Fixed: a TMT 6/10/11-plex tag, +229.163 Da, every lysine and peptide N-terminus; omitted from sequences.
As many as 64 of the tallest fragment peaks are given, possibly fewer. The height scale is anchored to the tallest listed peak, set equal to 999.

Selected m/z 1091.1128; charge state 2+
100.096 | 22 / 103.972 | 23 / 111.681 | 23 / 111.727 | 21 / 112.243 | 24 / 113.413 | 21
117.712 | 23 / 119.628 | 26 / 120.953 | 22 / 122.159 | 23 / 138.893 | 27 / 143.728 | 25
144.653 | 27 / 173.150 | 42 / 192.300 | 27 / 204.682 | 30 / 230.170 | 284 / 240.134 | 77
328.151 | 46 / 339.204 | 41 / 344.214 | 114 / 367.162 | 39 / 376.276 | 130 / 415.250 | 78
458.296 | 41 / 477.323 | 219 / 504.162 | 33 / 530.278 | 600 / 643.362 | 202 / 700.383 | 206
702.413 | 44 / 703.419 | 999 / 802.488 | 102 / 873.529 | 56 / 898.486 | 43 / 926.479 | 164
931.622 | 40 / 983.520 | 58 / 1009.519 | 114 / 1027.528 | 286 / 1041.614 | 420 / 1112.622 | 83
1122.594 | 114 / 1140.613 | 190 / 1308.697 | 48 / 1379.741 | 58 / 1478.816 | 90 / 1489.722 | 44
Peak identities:
376.28 → y1
477.32 → y2
703.42 → y4
802.49 → y5
873.53 → y6
1041.61 → y8
344.21 → b1
415.25 → b2
530.28 → b3
643.36 → b4
700.38 → b5
926.48 → b7
1027.53 → b8
1140.61 → b9
1308.70 → b11
1379.74 → b12
1478.82 → b13
1009.52 → b8-H2O
1122.59 → b9-H2O
898.49 → a7
1112.62 → a9
240.13 → int(PAA)
328.15 → int(PET)
339.20 → int(PAAV)
230.17 → cleaved tag
Candidate: NADLGPETIPAAVPETK
Match probability: 99%
Modified residues: only the fixed ones
Chemical formula: C91[13C]8H163N21[15N]2O31
Precursor error: +0.7 ppm
Share of listed intensity explained: 87%
Residues the ladder does not order: P6-E7, P10-A11, P14-E15

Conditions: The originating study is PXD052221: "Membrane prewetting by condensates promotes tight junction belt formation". Organism(s): Canis lupus familiaris. APEX2 biotin-phenol labelling, SP3 digestion with trypsin, TMT10plex labelling, high-pH fractionation into 6 fractions, nanoLC on Orbitrap Fusion Lumos, data-dependent acquisition. Conditions of this sample: strain: MDCK-II. Proteolysis was carried out with trypsin. MS instrument: Orbitrap Fusion Lumos.